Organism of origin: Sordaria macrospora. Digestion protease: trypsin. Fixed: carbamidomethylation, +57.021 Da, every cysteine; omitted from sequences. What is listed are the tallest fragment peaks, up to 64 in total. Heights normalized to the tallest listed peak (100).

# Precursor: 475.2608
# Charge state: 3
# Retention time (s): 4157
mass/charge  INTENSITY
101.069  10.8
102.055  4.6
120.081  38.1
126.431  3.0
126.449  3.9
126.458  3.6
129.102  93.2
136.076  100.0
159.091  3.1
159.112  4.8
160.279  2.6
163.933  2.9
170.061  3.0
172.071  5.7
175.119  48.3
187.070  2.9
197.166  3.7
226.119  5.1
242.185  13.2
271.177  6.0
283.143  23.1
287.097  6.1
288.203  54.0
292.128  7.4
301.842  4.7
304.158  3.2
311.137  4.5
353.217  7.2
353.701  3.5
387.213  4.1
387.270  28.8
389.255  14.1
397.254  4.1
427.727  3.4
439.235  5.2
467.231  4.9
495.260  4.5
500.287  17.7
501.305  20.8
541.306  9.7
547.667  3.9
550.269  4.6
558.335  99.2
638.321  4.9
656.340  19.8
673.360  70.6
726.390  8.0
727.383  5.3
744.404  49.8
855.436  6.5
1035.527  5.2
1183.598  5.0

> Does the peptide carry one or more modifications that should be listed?
None to report.

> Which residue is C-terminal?
Arginine (R).

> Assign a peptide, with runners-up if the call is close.
* IKFYQADGNVLR, probability 0.98

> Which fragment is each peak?
101.069,imm Q
120.081,imm F
136.076,imm Y
172.071,int. GN
175.119,y1
187.070,int. AD
242.185,b2
271.177,y2-NH3
283.143,int. FY-CO
287.097,int. DGN
288.203,y2
292.128,int. YQ
311.137,int. FY
387.270,y3
389.255,b3
427.727,y8-H2O++
439.235,int. KFY
541.306,y5-NH3
558.335,y5
656.340,y6-NH3
673.360,y6
726.390,y7-H2O
744.404,y7
855.436,y8-NH3
1035.527,y9

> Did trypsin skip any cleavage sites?
Count: 1. Location: after K2.

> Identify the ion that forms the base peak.
The ion observed at m/z 136.076 is imm Y. It represents the immonium ion of tyrosine.

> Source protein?
Fruit body lectin homologue (tap1, Q50IV4), residues 126 to 137.

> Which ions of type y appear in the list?
y1, y2, y3, y5, y6, y7 and y9.